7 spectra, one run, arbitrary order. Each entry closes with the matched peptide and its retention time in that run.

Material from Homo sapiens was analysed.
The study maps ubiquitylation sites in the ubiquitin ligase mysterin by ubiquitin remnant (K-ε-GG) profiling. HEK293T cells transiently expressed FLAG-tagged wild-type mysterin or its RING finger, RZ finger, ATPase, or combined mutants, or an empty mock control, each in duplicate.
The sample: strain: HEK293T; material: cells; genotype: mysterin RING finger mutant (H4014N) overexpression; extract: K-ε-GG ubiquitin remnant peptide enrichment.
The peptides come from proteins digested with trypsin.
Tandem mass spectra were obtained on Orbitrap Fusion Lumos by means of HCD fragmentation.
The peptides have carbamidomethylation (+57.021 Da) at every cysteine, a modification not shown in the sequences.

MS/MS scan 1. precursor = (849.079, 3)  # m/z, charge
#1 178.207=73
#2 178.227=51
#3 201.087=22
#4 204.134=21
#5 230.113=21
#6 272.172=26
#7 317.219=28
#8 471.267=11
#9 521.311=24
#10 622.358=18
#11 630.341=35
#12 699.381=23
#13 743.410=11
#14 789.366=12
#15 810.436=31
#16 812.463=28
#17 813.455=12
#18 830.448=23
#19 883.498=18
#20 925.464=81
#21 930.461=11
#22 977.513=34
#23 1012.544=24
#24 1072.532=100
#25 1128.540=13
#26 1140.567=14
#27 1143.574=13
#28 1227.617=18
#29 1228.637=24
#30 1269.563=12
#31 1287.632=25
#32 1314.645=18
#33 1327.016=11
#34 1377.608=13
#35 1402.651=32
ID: TQNK[GG]LLAEMDSQFDSTTGFLGK, almost certain
Interpreted peaks:
- 201.087: AE internal
- 204.134: y2
- 230.113: b2
- 317.219: y3
- 521.311: y5
- 622.358: y6
- 699.381: b5
- 810.436: y8
- 812.463: b6
- 883.498: b7
- 925.464: y9
- 1012.544: b8
- 1072.532: y10
- 1143.574: b9
- 1287.632: y12
- 1402.651: y13
Recorded at 87.2 min

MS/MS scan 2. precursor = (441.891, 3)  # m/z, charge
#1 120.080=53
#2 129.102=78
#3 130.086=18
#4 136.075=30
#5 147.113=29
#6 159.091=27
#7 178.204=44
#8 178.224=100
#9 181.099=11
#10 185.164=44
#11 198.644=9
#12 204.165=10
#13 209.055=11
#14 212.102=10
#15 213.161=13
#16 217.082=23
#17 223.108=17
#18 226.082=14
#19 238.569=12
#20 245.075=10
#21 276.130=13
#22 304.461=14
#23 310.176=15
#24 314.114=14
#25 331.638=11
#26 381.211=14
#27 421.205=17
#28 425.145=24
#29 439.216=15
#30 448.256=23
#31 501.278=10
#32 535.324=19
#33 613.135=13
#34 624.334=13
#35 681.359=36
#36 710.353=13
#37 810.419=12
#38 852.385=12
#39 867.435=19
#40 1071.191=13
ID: VLDEWK[GG]EYK, almost certain
Interpreted peaks:
- 129.102: y1-H2O
- 130.086: y1-NH3
- 136.075: imm(Y)
- 147.113: y1
- 159.091: imm(W)
- 185.164: a2
- 213.161: b2
- 310.176: y2
- 421.205: y3-H2O
- 439.216: y3
- 681.359: y4
- 867.435: y5
Recorded at 53.9 min

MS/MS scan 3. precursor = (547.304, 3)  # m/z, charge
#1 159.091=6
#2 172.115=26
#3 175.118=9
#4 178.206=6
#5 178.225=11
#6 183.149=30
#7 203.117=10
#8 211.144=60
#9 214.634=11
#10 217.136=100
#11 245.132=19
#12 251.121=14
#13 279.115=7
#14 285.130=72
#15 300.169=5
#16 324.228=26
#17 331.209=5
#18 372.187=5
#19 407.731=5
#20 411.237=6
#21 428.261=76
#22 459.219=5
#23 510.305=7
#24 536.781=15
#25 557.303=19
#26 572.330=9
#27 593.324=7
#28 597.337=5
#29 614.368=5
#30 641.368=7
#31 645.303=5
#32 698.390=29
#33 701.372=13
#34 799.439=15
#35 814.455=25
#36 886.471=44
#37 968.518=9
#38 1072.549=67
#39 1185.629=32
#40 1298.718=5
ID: MLPLIWSK[GG]EPGVR, almost certain
Interpreted peaks:
- 159.091: imm(W)
- 175.118: y1
- 183.149: LP-CO internal
- 211.144: LP internal
- 214.634: y4(2+)
- 217.136: a2
- 245.132: b2
- 300.169: IW internal
- 324.228: LPL internal
- 331.209: y3
- 372.187: K[GG]E internal
- 411.237: y4-NH3
- 428.261: y4
- 459.219: SK[GG]E internal
- 510.305: PLIW internal
- 536.781: y8(2+)
- 557.303: y5
- 593.324: y9(2+)
- 597.337: PLIWS internal
- 698.390: y11(2+)
- 799.439: y6
- 886.471: y7
- 1072.549: y8
- 1185.629: y9
- 1298.718: y10
Recorded at 73.3 min

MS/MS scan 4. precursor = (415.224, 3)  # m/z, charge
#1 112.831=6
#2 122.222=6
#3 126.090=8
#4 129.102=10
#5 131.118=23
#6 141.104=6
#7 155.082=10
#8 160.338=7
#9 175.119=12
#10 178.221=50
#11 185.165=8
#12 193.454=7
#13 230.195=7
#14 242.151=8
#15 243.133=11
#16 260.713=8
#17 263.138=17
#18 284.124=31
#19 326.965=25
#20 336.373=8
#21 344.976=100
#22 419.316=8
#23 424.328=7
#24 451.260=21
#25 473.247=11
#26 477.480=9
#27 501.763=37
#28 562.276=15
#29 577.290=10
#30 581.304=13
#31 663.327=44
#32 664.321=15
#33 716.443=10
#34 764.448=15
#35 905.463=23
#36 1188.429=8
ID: IQPK[GG]TCQVR, almost certain
Interpreted peaks:
- 175.119: y1
- 242.151: b2
- 501.763: y7(2+)
- 562.276: y4
- 663.327: y5
- 905.463: y6
Recorded at 34.0 min

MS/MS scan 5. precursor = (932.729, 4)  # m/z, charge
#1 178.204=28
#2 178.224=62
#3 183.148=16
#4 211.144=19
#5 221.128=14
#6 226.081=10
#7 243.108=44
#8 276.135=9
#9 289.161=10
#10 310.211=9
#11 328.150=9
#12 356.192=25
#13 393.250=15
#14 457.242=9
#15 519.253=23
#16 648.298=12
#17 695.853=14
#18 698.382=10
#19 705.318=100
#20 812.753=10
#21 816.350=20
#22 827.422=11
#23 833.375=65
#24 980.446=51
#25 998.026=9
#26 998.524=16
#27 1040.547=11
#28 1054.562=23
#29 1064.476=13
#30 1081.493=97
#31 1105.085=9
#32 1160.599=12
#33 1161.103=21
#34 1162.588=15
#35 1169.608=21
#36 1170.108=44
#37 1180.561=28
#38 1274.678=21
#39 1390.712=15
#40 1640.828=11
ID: NQITQLESLK[GG]QLHEFAITEPLVTFQGETENR, almost certain
Interpreted peaks:
- 183.148: PL-CO internal
- 211.144: PL internal
- 226.081: b2-NH3
- 243.108: b2
- 276.135: FQ internal
- 289.161: y2
- 310.211: PLV internal
- 328.150: TEP internal
- 356.192: b3
- 457.242: b4
- 519.253: y4
- 648.298: y5
- 695.853: y12(2+)
- 698.382: b6
- 705.318: y6
- 816.350: y7-NH3
- 827.422: b7
- 833.375: y7
- 980.446: y8
- 998.026: b16(2+)
- 998.524: b16(2+) M+1
- 1054.562: b17(2+)
- 1064.476: y9-NH3
- 1081.493: y9
- 1105.085: b18(2+)
- 1160.599: b19-H2O(2+)
- 1161.103: b19-NH3(2+)
- 1169.608: b19(2+)
- 1170.108: b19(2+) M+1
- 1180.561: y10
- 1274.678: b21(2+)
Recorded at 92.5 min

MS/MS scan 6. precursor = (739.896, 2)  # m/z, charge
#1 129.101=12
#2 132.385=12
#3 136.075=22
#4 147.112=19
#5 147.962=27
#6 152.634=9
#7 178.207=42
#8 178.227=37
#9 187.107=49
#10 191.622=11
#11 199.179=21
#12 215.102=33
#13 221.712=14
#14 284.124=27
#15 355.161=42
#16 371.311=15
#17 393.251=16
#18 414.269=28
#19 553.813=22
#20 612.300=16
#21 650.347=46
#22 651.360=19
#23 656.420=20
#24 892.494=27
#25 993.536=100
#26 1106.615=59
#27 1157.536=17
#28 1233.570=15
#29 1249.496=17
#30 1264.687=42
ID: DVSALTK[GG]AADFVK, almost certain
Interpreted peaks:
- 129.101: y1-H2O
- 147.112: y1
- 187.107: a2
- 215.102: b2
- 284.124: b3-H2O
- 355.161: b4-H2O
- 393.251: y3
- 553.813: y9(2+)
- 650.347: y6
- 892.494: y7
- 993.536: y8
- 1106.615: y9
- 1264.687: y11
Recorded at 71.9 min

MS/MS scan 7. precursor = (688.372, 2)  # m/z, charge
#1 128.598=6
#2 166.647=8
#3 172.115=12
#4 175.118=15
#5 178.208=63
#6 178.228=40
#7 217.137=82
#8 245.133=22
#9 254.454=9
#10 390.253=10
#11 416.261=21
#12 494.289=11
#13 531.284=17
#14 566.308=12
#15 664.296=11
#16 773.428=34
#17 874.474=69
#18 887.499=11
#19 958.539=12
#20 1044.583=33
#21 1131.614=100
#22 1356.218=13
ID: MLSGLTK[GG]DLQR, almost certain
Interpreted peaks:
- 175.118: y1
- 217.137: a2
- 245.133: b2
- 416.261: y3
- 494.289: y7(2+)
- 531.284: y4
- 566.308: y9(2+)
- 773.428: y5
- 874.474: y6
- 1044.583: y8
- 1131.614: y9
Recorded at 55.4 min